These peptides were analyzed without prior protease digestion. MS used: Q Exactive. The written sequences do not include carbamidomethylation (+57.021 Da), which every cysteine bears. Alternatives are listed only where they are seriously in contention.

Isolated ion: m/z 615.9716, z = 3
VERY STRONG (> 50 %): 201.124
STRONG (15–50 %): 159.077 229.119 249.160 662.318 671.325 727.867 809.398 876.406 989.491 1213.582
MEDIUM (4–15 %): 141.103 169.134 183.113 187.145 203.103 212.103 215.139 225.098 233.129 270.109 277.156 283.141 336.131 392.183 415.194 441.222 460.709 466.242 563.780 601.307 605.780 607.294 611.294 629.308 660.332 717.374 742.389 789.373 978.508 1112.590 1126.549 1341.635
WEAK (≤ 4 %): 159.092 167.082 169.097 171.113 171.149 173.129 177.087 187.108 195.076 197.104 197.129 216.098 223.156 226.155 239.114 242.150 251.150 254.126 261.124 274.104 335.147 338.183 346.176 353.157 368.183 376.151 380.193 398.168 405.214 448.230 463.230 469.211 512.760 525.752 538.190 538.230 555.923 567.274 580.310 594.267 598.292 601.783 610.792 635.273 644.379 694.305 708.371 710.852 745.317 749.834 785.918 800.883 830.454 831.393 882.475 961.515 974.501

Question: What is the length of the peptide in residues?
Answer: A total of 15 residues.

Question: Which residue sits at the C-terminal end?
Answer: The residue is leucine or isoleucine (L/I).

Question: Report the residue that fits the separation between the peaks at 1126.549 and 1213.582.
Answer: Gap of 87.033 observed, consistent with residue mass 87.032 for serine (S).

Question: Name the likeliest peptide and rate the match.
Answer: DLYIQSHISENREEI [99%]

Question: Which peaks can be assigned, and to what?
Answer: 197.104 [int SH-CO] | 201.124 [a2] | 216.098 [int QS] | 223.156 [int HI-CO] | 225.098 [int SH] | 229.119 [b2] | 242.150 [int IQ] | 249.160 [int LY-CO] | 251.150 [int HI] | 277.156 [int LY] | 335.147 [int QSH-H2O] | 338.183 [int SHI] | 353.157 [int QSH] | 392.183 [b3] | 405.214 [int YIQ] | 415.194 [int REE] | 466.242 [int IQSH] | 563.780 [y9 2+] | 598.292 [y10-H2O 2+] | 607.294 [y10 2+] | 660.332 [y5] | 662.318 [y11-H2O 2+] | 671.325 [y11 2+] | 727.867 [y12 2+] | 789.373 [y6] | 800.883 [y13-NH3 2+] | 809.398 [y13 2+] | 876.406 [y7] | 989.491 [y8] | 1126.549 [y9] | 1213.582 [y10] | 1341.635 [y11]

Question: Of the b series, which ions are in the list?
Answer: b2 and b3.

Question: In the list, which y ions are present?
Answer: y5, y6, y7, y8, y9, y10, y11, y12 and y13.